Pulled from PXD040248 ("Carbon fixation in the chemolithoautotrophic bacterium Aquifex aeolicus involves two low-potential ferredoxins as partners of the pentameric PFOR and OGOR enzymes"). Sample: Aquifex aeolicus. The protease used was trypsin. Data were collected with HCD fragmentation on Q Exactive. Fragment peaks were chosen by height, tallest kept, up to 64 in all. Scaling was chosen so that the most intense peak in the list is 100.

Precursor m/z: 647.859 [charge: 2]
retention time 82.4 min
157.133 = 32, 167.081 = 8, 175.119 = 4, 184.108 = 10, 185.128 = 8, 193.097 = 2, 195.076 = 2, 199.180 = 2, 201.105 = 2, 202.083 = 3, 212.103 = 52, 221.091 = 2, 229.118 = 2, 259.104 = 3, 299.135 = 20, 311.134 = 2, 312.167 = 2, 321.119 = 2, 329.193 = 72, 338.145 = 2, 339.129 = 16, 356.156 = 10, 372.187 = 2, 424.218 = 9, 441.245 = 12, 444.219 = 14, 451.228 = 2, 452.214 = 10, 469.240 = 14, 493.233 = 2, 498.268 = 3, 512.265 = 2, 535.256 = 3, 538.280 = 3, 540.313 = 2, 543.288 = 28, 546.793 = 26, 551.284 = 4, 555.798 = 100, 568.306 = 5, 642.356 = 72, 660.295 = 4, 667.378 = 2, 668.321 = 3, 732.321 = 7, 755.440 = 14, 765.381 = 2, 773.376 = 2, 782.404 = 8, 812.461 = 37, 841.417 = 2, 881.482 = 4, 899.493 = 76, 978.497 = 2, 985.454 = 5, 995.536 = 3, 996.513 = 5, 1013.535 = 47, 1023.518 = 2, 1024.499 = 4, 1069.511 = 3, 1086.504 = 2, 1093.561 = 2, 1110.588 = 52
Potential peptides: {"AIPNSGIVVDGPR": "very high"}
Mods: none | Elemental formula: C56H95N17O18 | Calculated mass: 1293.7041 Da | Cleavages seen: 10 of 12 | From protein: Ferredoxin oxidoreductase alpha subunit (forA2, O67229) | Protein positions: 347-359 | Cleavage: one end was not made by the enzyme | Order not fixed by the main ion series: A1-I2, G11-P12
Peak identities:
157.13,a2
175.12,y1
184.11,internal PN-CO
185.13,b2
202.08,internal NS
212.10,internal PN
259.10,internal NSG
299.14,internal PNS
312.17,y3-NH3
329.19,y3
356.16,internal PNSG
372.19,internal NSGI
441.25,y9-H2O^2
444.22,y4
469.24,internal PNSGI
498.27,y10-H2O^2
543.29,y5
546.79,y11-H2O^2
555.80,y11^2
568.31,internal PNSGIV
642.36,y6
755.44,y7
812.46,y8
881.48,y9-H2O
899.49,y9
996.51,y10-NH3
1013.54,y10
1093.56,y11-NH3
1110.59,y11